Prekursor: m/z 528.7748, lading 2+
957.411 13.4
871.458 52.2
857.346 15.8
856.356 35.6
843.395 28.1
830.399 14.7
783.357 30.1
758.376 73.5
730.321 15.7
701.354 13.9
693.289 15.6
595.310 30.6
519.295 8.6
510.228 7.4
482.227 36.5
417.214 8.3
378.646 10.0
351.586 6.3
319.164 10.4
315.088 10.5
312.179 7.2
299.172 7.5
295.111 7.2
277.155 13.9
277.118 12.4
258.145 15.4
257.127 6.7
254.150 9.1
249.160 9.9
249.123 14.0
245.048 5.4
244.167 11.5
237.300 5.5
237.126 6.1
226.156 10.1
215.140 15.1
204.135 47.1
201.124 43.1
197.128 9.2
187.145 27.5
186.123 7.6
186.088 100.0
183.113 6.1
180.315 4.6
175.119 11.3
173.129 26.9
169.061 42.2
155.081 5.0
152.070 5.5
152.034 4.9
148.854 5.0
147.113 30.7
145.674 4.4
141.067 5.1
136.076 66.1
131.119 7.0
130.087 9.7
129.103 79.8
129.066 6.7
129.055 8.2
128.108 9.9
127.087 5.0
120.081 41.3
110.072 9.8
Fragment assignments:
y1-H2O	129.103
y1-NH3	130.087
immonium Y	136.076
y1	147.113
b2-NH3	169.061
b2	186.088
y2-H2O	186.123
y2	204.135
int IY-CO	249.160
int IY	277.155
b3	299.172
y3	319.164
y4	482.227
y5	595.310
y6	758.376
y7	871.458
Proposed sequence: GQIYIYDGK
Certainty: confident
Modified residues: none | Formula: C49H73N11O15 | Share of listed intensity explained: 50% | Bond coverage: 7 of 8 | From protein: WD repeat-containing protein 1 (WDR1, O75083) | Species: Homo sapiens | Residues whose order the peaks leave open: G1-Q2

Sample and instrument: The sample was sourced from Homo sapiens. The fragmentation method was HCD.